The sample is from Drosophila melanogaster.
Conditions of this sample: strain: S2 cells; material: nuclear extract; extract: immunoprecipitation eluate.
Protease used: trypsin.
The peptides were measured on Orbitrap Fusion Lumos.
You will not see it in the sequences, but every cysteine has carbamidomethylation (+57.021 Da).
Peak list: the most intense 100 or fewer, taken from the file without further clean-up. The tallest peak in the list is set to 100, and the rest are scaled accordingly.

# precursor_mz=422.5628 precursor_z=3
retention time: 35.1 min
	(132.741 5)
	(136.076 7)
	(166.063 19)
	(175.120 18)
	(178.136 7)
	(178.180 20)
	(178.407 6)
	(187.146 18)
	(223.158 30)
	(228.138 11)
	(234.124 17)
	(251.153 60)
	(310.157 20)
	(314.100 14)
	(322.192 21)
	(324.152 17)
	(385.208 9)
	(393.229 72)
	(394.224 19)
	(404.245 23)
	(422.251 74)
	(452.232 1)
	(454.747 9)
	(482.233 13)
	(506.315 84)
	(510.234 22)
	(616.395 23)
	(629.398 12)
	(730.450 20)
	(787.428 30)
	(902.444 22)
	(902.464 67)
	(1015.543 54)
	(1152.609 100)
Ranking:
* LHLDSGHLFAR (99%)
PTMs: none | Precursor mass error: -0.9 ppm | Bond coverage: 8 of 10 | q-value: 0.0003
Peak identities: 175.120 y1+, 393.229 y3+, 506.315 y4+, 322.192 y5++, 787.428 y7+, 394.224 y7++, 902.464 y8+, 1015.543 y9+, 1152.609 y10+, 251.153 b2+, 385.208 y7-H2O++, 223.158 a2+